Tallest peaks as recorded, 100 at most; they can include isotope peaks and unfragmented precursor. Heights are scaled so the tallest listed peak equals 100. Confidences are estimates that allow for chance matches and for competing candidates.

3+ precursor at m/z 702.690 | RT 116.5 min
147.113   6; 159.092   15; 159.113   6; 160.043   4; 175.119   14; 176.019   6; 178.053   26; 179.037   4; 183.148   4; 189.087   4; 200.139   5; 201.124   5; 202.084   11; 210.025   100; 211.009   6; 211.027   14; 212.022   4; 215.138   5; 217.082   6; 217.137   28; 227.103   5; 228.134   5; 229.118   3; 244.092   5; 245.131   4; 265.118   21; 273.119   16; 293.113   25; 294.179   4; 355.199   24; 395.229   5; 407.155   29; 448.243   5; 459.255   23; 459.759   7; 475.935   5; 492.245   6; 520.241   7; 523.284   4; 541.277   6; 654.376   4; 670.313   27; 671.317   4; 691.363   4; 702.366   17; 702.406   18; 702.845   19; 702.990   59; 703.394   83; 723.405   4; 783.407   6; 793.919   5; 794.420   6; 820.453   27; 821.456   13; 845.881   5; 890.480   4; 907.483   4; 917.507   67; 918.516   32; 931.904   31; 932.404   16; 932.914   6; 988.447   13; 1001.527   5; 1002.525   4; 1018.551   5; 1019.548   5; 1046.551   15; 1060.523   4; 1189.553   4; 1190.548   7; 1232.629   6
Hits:
#1 YENIPEKWEPPTVQTFK [very strong]
Calculated mass: 2105.0470 Da
Explained intensity: 37%
Backbone bonds with an ion: 12 of 16
Protein match: Eukaryotic translation initiation factor 3 subunit B (eIF3b, Q0E940)
Position in protein: 145-161
Species: Drosophila melanogaster
Identified fragments: 917.507 y8+, 918.516 y8+ isotope, 407.155 b3+, 820.453 y7+, 293.113 b2+, 355.199 internal PEK, 459.255 y8++, 265.118 a2+, 159.092 imm. W, 1046.551 y9+, 821.456 y7+ isotope, 459.759 y8++ isotope, 520.241 b4+, 1232.629 y10+, 794.420 y13++ isotope, 147.113 y1+, 492.245 a4+, 541.277 internal PEKW, 793.919 y13++, 395.229 y3+, 1060.523 b8+, 1189.553 b9+, 907.483 y15++, 723.405 y6+, 294.179 y2+, 523.284 y4+

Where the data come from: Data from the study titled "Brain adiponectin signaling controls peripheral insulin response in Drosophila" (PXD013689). Organism of origin: Drosophila melanogaster. Recorded for this sample: material: whole larvae lysate; extract: anti-Myc immunoprecipitation. The peptides come from proteins digested with trypsin. Spectra were acquired on Q Exactive.